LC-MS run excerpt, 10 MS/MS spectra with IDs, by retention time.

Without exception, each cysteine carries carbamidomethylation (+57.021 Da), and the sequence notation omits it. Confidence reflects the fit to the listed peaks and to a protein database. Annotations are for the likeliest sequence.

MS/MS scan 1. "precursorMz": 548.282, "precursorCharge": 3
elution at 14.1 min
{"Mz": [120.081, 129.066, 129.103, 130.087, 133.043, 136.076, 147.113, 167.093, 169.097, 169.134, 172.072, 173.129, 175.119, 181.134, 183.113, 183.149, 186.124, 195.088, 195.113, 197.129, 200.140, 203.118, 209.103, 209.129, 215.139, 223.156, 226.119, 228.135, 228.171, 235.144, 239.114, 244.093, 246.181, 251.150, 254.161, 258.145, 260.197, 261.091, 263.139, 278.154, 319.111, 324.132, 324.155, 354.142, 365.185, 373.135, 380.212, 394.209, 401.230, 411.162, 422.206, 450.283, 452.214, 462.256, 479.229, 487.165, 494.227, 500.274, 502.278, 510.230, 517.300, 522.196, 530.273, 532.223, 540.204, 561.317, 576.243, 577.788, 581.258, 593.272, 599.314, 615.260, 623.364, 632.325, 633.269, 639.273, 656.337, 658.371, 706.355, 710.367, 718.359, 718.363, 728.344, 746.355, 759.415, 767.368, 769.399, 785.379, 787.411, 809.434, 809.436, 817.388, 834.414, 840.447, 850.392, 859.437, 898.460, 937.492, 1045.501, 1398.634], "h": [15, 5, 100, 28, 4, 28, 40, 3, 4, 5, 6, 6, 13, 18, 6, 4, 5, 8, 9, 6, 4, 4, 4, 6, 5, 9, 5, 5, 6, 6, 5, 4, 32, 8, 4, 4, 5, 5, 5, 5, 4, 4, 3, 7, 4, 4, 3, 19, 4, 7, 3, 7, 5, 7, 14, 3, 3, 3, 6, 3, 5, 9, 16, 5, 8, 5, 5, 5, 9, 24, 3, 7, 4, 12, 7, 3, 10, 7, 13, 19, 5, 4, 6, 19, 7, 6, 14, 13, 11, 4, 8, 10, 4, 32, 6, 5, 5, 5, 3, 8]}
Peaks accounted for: y1 at 147.113, y2 at 278.154, y3 at 365.185, y4 at 422.206, y5 at 479.229, y6 at 593.272, y7 at 706.355, y8 at 834.414, b2 at 200.140, b4 at 450.283, b6 at 710.367, b7 at 809.434, b8 at 937.492, y1-H2O at 129.103, y1-NH3 at 130.087, y6-NH3 at 576.243, y8-NH3 at 817.388, y10-NH3 at 1045.501, b2-NH3 at 183.113
First choice: KAHIMEVQINGGSMK 99%
Mods: none
Share of listed intensity explained: 33%
Backbone bonds with an ion: 11 of 14

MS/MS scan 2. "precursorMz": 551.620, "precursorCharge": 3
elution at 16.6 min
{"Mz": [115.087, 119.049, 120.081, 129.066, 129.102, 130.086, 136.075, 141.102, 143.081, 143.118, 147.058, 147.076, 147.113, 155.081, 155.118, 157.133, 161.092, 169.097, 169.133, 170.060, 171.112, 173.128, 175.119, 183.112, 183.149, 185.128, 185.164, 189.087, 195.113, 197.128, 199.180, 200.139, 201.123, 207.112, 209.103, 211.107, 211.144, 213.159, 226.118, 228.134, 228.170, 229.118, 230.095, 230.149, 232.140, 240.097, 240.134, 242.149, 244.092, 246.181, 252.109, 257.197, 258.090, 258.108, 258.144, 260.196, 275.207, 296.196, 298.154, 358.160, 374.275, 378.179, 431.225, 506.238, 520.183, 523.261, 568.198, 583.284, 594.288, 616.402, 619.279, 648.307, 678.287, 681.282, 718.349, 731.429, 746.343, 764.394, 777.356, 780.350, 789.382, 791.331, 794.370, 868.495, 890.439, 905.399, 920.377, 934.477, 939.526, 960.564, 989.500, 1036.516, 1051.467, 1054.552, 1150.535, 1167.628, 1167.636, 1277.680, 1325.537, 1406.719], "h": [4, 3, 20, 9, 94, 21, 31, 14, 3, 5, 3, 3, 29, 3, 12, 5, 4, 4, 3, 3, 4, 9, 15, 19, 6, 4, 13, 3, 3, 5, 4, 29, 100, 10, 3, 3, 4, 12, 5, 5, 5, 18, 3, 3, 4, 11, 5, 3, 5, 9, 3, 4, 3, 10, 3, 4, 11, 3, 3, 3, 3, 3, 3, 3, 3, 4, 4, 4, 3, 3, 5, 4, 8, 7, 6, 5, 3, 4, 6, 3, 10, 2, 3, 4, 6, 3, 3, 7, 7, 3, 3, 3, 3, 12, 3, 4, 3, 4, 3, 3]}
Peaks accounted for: y1 at 147.113, y2 at 275.207, y3 at 374.275, y5 at 616.402, y6 at 731.429, y8 at 939.526, y9 at 1054.552, y10 at 1167.636, b2 at 229.118, b3 at 358.160, y1-H2O at 129.102, y1-NH3 at 130.086, y2-H2O at 257.197, y11-H2O at 1277.680, y12-H2O at 1406.719, b2-H2O at 211.107, b8-NH3 at 905.399, a2 at 201.123
First choice: DLEQIDAHDEIVKK 99%
Mods: none
Share of listed intensity explained: 40%
Backbone bonds with an ion: 10 of 13

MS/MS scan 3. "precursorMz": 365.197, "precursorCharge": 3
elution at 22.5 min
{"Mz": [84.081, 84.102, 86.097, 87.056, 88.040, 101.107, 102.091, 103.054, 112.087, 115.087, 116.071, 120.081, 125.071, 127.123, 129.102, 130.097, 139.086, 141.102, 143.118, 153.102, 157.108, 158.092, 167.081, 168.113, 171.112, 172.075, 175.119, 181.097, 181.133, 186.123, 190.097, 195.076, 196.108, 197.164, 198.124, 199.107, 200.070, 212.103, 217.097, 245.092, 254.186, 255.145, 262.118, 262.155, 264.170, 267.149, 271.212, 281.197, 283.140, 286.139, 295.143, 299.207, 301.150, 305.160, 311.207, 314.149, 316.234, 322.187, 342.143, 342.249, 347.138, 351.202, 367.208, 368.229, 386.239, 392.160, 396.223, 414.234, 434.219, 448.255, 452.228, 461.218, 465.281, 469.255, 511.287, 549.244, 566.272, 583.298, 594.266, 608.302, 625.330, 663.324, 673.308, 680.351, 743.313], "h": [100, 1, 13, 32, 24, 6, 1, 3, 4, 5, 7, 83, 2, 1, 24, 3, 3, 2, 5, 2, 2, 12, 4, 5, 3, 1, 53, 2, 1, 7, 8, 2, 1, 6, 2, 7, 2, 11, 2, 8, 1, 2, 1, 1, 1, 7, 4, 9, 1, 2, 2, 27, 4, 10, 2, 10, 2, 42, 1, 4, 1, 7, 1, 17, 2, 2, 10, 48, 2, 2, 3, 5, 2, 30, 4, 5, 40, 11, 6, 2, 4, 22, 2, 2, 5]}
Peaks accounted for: y1 at 175.119, y2 at 322.187, y3 at 469.255, y4 at 583.298, y5 at 680.351, b2 at 186.123, b3 at 299.207, b4 at 414.234, b5 at 511.287, b6 at 625.330, y1-H2O at 157.108, y1-NH3 at 158.092, y2-NH3 at 305.160, y3-NH3 at 452.228, y4-NH3 at 566.272, y5-NH3 at 663.324, b2-H2O at 168.113, b3-H2O at 281.197, b3-H2O^2 at 141.102, b4-H2O at 396.223, b4-NH3^2 at 199.107, b6-NH3 at 608.302, a1 at 101.107, a3 at 271.212, a4 at 386.239, internal-GL-CO at 143.118, internal-GL at 171.112, internal-PN at 212.103, internal-NF at 262.118, internal-FF-CO at 267.149, internal-GLD at 286.139, internal-FF at 295.143, imm(K-NH3) at 84.081, imm(L/I) at 86.097, imm(N) at 87.056, imm(D) at 88.040, imm(R-NH3) at 112.087, imm(F) at 120.081
First choice: KGLDPNFFR 99%
Mods: none
Share of listed intensity explained: 78%
Backbone bonds with an ion: 7 of 8

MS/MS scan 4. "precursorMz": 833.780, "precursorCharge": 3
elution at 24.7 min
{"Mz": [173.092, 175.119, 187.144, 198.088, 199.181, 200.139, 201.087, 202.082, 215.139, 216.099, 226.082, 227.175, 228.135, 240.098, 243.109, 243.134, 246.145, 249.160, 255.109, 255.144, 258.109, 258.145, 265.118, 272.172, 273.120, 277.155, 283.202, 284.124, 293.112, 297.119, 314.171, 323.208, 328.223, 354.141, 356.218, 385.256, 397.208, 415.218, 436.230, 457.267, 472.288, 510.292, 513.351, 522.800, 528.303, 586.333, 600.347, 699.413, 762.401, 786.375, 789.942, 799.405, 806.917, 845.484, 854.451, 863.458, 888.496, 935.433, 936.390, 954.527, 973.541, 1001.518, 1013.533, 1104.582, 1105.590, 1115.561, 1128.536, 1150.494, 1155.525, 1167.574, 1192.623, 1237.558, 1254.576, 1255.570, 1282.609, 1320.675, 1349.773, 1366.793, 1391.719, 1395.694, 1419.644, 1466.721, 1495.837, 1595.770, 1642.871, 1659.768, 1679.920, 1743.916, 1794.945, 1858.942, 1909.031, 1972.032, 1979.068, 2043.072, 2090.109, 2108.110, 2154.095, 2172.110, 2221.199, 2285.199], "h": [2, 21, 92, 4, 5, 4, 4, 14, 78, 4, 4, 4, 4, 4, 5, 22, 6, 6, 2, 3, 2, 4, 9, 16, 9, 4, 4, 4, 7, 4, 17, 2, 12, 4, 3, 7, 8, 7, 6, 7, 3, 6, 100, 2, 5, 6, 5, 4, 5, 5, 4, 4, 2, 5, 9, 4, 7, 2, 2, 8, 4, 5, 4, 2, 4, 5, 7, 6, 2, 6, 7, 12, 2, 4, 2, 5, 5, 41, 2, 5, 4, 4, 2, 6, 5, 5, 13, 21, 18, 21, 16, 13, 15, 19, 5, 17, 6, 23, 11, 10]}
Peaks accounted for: y1 at 175.119, y3 at 385.256, y4 at 513.351, y7 at 888.496, y8^2 at 522.800, y11 at 1366.793, y12 at 1495.837, y13 at 1642.871, y14 at 1743.916, y15 at 1858.942, y16 at 1972.032, y17 at 2043.072, y18 at 2172.110, y19 at 2285.199, y19^3 at 762.401, b2 at 215.139, b3 at 328.223, b4 at 457.267, b5 at 528.303, y11-NH3 at 1349.773, y14-CH4SO at 1679.920, y14-H2O^2 at 863.458, y15-CH4SO at 1794.945, y17-CH4SO at 1979.068, y17-NH3^2 at 1013.533, y18-CH4SO at 2108.110, y18-H2O at 2154.095, y19-CH4SO at 2221.199, b5-H2O at 510.292, a2 at 187.144, internal-EA-CO at 173.092, internal-LI-CO at 199.181, internal-EA at 201.087, internal-LI at 227.175, internal-IE at 243.134, internal-IEA at 314.171, internal-PPK at 323.208, internal-LIE at 356.218
First choice: TLIEALDTM[Oxidation]EPPKRPYDKPLR 98%
Mods: oxidation on M9
Share of listed intensity explained: 66%
Backbone bonds with an ion: 14 of 20

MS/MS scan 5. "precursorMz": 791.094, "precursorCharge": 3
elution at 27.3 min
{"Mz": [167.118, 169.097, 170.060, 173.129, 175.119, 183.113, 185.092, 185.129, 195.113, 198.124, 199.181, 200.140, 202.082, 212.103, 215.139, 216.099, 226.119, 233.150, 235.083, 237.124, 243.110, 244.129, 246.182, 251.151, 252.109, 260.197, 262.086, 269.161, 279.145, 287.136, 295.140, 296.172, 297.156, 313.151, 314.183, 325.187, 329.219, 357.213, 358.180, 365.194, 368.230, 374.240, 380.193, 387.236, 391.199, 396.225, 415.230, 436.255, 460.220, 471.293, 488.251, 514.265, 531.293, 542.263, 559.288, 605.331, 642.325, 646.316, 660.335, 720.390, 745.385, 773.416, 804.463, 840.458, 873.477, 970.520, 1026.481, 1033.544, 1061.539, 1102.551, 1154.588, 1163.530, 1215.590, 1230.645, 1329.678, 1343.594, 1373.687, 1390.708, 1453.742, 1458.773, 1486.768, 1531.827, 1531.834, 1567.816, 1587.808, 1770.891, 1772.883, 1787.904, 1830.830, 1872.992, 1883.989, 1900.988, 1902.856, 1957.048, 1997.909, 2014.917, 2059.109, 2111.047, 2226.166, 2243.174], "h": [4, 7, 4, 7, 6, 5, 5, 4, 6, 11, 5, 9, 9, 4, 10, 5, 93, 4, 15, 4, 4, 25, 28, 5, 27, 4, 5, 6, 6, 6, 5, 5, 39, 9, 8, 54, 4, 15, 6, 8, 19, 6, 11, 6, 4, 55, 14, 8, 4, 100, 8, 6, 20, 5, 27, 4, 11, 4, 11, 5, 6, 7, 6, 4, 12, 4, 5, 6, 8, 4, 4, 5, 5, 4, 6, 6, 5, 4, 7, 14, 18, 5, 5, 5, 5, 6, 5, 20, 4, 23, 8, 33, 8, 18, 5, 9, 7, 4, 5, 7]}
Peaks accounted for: y2 at 246.182, y3 at 374.240, y4 at 471.293, y7 at 804.463, y14 at 1531.827, y18 at 1957.048, y21 at 2243.174, b3 at 314.183, b4 at 415.230, b8 at 840.458, b15 at 1567.816, b17 at 1787.904, b18 at 1900.988, y3-NH3 at 357.213, y18-NH3^2 at 970.520, y21-NH3 at 2226.166, b2-NH3 at 169.097, b3-H2O at 296.172, b3-NH3 at 297.156, b17-NH3 at 1770.891, a4 at 387.236, a18 at 1872.992, internal-GQT at 287.136, internal-PSQ-H2O at 295.140, internal-PSQ at 313.151, internal-PQV at 325.187, internal-GIPQ at 396.225
First choice: KGQTPSQIGATLRDNYGIPQVK 90%
Mods: none
Share of listed intensity explained: 43%
Backbone bonds with an ion: 9 of 21

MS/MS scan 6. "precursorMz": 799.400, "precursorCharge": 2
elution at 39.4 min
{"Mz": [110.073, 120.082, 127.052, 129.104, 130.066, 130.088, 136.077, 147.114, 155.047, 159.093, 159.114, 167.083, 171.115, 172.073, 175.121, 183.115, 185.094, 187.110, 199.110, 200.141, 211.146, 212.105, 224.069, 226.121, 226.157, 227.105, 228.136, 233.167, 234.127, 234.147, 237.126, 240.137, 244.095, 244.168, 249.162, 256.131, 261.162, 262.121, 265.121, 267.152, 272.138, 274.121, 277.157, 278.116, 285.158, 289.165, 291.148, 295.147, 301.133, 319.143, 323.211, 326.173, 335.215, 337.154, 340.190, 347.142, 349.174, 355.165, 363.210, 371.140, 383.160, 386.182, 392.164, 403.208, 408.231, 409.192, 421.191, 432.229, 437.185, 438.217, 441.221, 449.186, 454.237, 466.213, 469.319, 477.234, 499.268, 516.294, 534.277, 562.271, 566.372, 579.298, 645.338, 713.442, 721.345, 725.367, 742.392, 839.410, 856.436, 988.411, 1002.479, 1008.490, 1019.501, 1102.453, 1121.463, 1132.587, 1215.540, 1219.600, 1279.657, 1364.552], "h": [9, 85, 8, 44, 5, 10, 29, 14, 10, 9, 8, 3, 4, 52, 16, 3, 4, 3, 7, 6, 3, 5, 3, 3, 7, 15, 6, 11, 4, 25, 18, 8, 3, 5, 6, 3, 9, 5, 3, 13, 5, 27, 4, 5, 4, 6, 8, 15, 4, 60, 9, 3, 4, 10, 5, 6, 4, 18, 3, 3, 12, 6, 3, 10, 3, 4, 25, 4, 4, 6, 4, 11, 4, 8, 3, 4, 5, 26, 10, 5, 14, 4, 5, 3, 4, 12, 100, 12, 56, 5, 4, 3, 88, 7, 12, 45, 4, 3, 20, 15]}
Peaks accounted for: y1 at 175.121, y2 at 289.165, y3 at 403.208, y4 at 516.294, y5 at 645.338, y6 at 742.392, y7 at 856.436, y8 at 1019.501, y9 at 1132.587, y10 at 1279.657, b2 at 172.073, b3 at 319.143, b4 at 466.213, b5 at 579.298, y2-NH3 at 272.138, y3-NH3 at 386.182, y4-NH3 at 499.268, y6-NH3 at 725.367, y7-NH3 at 839.410, y8-NH3 at 1002.479, b2-NH3 at 155.047, b3-H2O at 301.133, b4-NH3 at 449.186, b5-NH3 at 562.271, a3 at 291.148, a4 at 438.217, internal-PE-CO at 199.110, internal-LN-CO at 200.141, internal-NP at 212.105, internal-PE at 227.105, internal-LN at 228.136, internal-FL-CO at 233.167, internal-NF-CO at 234.127, internal-LY-CO at 249.162, internal-FL at 261.162, internal-NF at 262.121, internal-FF-CO at 267.152, internal-LY at 277.157, internal-YN at 278.116, internal-FF at 295.147, internal-PEL at 340.190, internal-FFL at 408.231, internal-NFF at 409.192, internal-NPEL at 454.237, imm(F) at 120.082, imm(Y) at 136.077
First choice: GNFFLYNPELNNR 90%
Mods: none
Share of listed intensity explained: 65%
Backbone bonds with an ion: 11 of 12

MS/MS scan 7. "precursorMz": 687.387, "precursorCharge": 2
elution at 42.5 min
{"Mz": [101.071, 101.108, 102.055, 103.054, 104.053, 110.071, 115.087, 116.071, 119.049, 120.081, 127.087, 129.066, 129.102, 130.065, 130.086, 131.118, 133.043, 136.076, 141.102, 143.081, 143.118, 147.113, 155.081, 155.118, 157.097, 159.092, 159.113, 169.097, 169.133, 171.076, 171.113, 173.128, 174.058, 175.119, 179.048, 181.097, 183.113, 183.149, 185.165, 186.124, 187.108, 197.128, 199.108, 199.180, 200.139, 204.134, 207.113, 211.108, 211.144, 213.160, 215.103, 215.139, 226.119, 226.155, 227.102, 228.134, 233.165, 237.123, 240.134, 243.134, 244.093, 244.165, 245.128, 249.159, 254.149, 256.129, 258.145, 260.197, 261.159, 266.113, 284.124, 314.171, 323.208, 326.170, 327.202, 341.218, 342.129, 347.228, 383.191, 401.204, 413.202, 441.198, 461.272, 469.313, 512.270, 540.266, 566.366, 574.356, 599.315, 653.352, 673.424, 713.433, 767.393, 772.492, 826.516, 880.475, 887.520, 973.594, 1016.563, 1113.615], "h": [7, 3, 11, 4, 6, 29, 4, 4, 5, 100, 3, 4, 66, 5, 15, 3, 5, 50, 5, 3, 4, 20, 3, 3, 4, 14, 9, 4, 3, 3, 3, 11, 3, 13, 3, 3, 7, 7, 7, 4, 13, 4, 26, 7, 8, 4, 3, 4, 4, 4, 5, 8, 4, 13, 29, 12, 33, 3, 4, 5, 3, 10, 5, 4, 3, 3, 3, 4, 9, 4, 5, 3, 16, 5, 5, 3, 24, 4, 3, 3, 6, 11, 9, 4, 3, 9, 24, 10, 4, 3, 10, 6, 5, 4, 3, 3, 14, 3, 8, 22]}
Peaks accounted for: y1 at 147.113, y3 at 347.228, y4 at 461.272, y5 at 574.356, y6 at 673.424, y7 at 772.492, y8 at 887.520, y9 at 1016.563, y10 at 1113.615, b2 at 261.159, y1-H2O at 129.102, y1-NH3 at 130.086, a2 at 233.165, internal-DVV at 314.171, internal-VIN at 327.202, internal-INI at 341.218, internal-PED at 342.129, internal-PEDV at 441.198, internal-PEDVV at 540.266, internal-PEDVVI at 653.352, imm(K) at 101.108, imm(E) at 102.055, imm(F) at 120.081
First choice: IFPEDVVINISK 98%
Mods: none
Share of listed intensity explained: 43%
Backbone bonds with an ion: 9 of 11

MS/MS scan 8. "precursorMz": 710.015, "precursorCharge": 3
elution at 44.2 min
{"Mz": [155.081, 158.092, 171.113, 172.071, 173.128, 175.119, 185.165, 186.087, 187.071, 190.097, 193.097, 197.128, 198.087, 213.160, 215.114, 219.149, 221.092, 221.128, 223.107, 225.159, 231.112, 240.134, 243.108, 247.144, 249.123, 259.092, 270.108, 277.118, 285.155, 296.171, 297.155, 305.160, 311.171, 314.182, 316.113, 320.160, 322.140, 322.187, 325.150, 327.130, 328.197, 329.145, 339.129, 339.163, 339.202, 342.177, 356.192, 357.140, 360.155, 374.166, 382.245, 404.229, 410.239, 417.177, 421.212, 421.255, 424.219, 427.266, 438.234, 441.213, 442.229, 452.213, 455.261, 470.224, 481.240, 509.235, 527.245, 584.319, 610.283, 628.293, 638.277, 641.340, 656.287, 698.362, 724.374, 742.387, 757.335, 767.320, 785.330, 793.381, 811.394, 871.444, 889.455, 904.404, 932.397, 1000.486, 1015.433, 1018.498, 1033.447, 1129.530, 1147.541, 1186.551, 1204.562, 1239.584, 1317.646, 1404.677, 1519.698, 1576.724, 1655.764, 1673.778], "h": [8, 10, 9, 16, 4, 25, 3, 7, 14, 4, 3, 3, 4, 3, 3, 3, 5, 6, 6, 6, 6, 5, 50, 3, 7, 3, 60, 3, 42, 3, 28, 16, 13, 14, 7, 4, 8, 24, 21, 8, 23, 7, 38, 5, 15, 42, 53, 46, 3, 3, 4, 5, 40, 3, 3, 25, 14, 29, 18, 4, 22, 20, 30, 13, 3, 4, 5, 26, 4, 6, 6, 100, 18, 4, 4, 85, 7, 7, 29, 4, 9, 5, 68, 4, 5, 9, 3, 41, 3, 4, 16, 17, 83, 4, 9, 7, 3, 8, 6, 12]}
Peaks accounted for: y1 at 175.119, y2 at 322.187, y3 at 421.255, y4 at 584.319, y5 at 641.340, y6 at 742.387, y7 at 889.455, y8 at 1018.498, y9 at 1147.541, y10 at 1204.562, y11 at 1317.646, y12 at 1404.677, y13 at 1519.698, y14 at 1576.724, y15 at 1673.778, b2 at 171.113, b3 at 285.155, b4 at 356.192, b5 at 455.261, b9 at 811.394, b13 at 1239.584, y1-NH3 at 158.092, y2-NH3 at 305.160, y3-NH3 at 404.229, y7-H2O at 871.444, y8-H2O at 1000.486, y9-H2O at 1129.530, y10-H2O at 1186.551, y15-H2O at 1655.764, b4-NH3 at 339.163, b5-NH3 at 438.234, b9-H2O at 793.381, a4 at 328.197, a5 at 427.266, internal-PG at 155.081, internal-GN at 172.071, internal-NA at 186.087, internal-GE at 187.071, internal-GY-CO at 193.097, internal-VP at 197.128, internal-VF-CO at 219.149, internal-GY at 221.092, internal-FT-CO at 221.128, internal-FT-H2O at 231.112, internal-GNA at 243.108, internal-VF at 247.144, internal-FT at 249.123, internal-EE at 259.092, internal-PGD at 270.108, internal-EF at 277.118, internal-GEE at 316.113, internal-GYV at 320.160, internal-TGY at 322.140, internal-GNAV at 342.177, internal-PGDS at 357.140, internal-PGDSI at 470.224, internal-PGDSIG at 527.245
First choice: IGNAVPGDSIGEEFTGYVFR 99%
Mods: none
Share of listed intensity explained: 74%
Backbone bonds with an ion: 18 of 19

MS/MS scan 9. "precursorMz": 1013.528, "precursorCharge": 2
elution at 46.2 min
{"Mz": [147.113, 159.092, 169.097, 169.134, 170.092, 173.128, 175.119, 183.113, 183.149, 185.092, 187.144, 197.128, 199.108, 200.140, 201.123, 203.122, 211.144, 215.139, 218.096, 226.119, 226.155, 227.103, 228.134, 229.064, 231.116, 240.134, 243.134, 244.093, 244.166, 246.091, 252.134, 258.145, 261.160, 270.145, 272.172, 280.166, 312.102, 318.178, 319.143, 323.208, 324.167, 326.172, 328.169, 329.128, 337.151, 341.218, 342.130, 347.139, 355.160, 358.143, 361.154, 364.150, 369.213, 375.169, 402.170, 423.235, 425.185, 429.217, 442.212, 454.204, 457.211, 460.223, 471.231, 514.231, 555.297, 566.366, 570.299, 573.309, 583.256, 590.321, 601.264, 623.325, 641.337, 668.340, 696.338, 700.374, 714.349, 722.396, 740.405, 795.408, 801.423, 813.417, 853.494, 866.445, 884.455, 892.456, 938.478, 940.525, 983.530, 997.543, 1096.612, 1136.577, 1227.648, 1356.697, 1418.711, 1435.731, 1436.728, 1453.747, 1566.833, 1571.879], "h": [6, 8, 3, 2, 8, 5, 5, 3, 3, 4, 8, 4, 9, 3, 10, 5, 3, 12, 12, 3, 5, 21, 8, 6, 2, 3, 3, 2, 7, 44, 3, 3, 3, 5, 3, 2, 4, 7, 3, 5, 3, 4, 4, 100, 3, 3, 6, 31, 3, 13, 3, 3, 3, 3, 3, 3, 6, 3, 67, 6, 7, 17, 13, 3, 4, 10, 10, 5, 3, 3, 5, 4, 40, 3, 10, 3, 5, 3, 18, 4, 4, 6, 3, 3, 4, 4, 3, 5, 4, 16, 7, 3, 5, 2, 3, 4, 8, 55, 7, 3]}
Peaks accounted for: y1 at 147.113, y3 at 318.178, y4 at 471.231, y5 at 570.299, y6 at 641.337, y7 at 740.405, y8 at 853.494, y9 at 940.525, y10 at 997.543, y11 at 1096.612, y12 at 1227.648, y13 at 1356.697, y14 at 1453.747, y15 at 1566.833, b2 at 246.091, b3 at 347.139, b4 at 460.223, b5 at 573.309, y4-NH3 at 454.204, y14-H2O at 1435.731, y14-NH3 at 1436.728, b2-NH3 at 229.064, b3-H2O at 329.128, b4-H2O at 442.212, b5-H2O at 555.297, a2 at 218.096, a3 at 319.143, internal-SI-CO at 173.128, internal-SI-H2O at 183.113, internal-IP-CO at 183.149, internal-TI-CO at 187.144, internal-TI-H2O at 197.128, internal-PE-CO at 199.108, internal-SI at 201.123, internal-MV-CO at 203.122, internal-IP at 211.144, internal-TI at 215.139, internal-PE at 227.103, internal-MV at 231.116, internal-GSI-H2O at 240.134, internal-GSI at 258.145, internal-AVH[Oxidation] at 324.167, internal-PEM at 358.143, internal-MVGS at 375.169, internal-VAVH[Oxidation] at 423.235, internal-PEMV at 457.211, internal-PEMVG at 514.231, internal-PEMVGS at 601.264
First choice: NMTIIPEMVGSIVAVH[Oxidation]NGK 99%
Mods: oxidation on H16
Share of listed intensity explained: 75%
Backbone bonds with an ion: 16 of 18

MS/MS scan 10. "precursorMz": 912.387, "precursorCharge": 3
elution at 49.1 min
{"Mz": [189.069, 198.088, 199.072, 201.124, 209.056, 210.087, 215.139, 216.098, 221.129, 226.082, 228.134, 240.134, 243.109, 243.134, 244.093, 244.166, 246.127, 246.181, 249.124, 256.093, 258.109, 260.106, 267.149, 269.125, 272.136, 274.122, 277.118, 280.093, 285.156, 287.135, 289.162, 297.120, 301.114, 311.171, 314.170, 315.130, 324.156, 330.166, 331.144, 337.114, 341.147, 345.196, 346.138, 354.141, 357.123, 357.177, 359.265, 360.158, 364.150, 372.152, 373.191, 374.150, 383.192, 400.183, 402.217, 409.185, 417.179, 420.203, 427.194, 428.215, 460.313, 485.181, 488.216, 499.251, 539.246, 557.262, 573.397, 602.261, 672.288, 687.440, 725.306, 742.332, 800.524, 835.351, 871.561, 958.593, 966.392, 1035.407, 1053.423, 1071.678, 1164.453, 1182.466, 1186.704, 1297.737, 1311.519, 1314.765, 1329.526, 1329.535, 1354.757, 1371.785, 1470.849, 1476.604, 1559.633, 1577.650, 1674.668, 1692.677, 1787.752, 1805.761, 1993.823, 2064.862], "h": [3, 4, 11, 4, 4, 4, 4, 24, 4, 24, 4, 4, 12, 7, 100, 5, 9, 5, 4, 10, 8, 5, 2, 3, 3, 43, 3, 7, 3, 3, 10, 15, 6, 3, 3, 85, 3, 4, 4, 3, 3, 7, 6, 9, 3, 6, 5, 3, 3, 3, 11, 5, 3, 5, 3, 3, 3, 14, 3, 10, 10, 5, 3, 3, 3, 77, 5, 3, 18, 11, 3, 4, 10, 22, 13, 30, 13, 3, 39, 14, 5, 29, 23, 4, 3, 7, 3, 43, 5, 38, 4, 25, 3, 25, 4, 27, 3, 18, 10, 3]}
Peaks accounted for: y2 at 289.162, y3 at 420.203, y5 at 672.288, y6 at 835.351, y7 at 966.392, y8 at 1053.423, y9 at 1182.466, y10 at 1329.535, y11 at 1476.604, y12 at 1577.650, y13 at 1692.677, y14 at 1805.761, y16 at 1993.823, y17 at 2064.862, b2 at 244.093, b3 at 315.130, b4 at 428.215, b5 at 557.262, b7 at 742.332, y2-NH3 at 272.136, y8-H2O at 1035.407, y9-H2O at 1164.453, y10-H2O at 1311.519, y12-H2O at 1559.633, y13-H2O at 1674.668, y14-H2O at 1787.752, b2-H2O at 226.082, b3-H2O at 297.120, b5-H2O at 539.246, b7-NH3 at 725.306, a2 at 216.098, a3 at 287.135, internal-GM at 189.069, internal-LE-CO at 215.139, internal-TF-CO at 221.129, internal-NAG at 243.109, internal-LE at 243.134, internal-TF at 249.124, internal-AGM at 260.106, internal-FE at 277.118, internal-EAL at 314.170, internal-LDT at 330.166, internal-DTF-H2O at 346.138, internal-LEN at 357.177, internal-MLD at 360.158, internal-DTF at 364.150, internal-ENAG at 372.152, internal-AGML at 373.191, internal-NAGM at 374.150, internal-GMLD at 417.179
First choice: NEALENAGMLDTFFESMYDHMNR 99%
Mods: none
Share of listed intensity explained: 66%
Backbone bonds with an ion: 18 of 22

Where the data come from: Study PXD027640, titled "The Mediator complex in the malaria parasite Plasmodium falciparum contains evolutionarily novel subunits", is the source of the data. The material is from Plasmodium falciparum 3D7. Recorded for this sample: strain: 3D7; genotype: PfMed31 HA-tagged; treatment: bait: PfMed31-HA. Digestion: trypsin. These spectra were measured on Q Exactive.